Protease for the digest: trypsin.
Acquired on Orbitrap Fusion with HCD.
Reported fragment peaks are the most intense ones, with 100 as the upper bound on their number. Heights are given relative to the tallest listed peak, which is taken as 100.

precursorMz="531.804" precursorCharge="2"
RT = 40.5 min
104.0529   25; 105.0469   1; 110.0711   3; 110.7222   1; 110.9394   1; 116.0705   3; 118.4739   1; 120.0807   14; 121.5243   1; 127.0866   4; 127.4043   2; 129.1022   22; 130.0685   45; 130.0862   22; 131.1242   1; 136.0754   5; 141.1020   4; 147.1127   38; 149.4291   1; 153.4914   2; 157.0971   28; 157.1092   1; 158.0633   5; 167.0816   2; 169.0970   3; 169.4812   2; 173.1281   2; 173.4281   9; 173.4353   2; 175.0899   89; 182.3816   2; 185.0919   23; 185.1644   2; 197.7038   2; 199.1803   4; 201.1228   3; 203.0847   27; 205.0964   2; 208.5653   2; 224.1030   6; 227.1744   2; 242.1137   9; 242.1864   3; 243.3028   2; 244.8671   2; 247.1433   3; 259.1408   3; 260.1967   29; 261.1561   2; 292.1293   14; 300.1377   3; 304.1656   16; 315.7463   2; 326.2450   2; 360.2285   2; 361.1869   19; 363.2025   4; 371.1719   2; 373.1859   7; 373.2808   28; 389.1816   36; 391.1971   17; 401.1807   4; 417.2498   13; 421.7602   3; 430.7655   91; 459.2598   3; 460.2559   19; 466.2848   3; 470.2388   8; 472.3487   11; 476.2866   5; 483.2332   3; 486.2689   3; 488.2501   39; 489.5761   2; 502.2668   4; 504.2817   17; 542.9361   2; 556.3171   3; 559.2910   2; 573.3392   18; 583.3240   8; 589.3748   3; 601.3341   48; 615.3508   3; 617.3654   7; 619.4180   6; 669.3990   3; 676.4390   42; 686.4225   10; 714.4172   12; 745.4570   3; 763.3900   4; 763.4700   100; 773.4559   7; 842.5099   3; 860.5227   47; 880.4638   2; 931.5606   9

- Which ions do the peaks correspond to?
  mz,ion
104.05,immonium M
120.08,immonium F
129.10,y1-18
130.09,y1-17
141.10,int AP-28
147.11,y1
157.10,int PS-28
167.08,int PS-18
169.10,int AP
175.09,a2
185.09,int PS
199.18,int LL-28
203.08,b2
205.10,int GF
224.10,int PSG-18
227.17,int LL
242.11,int PSG
242.19,y2-18
247.14,int FV
260.20,y2
292.13,int SGF
300.14,b3
304.17,int GFV
326.25,int VLL
360.23,int FVL
373.28,y3
389.18,int PSGF
391.20,int SGFV
417.25,int GFVL
421.76,y8-18^2
430.77,y8^2
466.28,y9^2
472.35,y4
488.25,int PSGFV
601.33,int PSGFVL
619.42,y5
676.44,y6
745.46,y7-18
763.47,y7
842.51,y8-18
860.52,y8
931.56,y9

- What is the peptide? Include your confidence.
  MAPSGFVLLK
Chance of being right: 99%
Other possibilities: none close

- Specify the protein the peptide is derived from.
  26S proteasome non-ATPase regulatory subunit 1 homolog (BVRB_3g065940, A0A0J8CM87, Beta vulgaris), residues 937 to 946.

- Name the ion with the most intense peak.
  m/z 763.4700 is y7: the last 7 residues (SGFVLLK), charge 1+.

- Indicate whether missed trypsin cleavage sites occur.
  No site was missed.

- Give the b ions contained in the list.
  b2 and b3.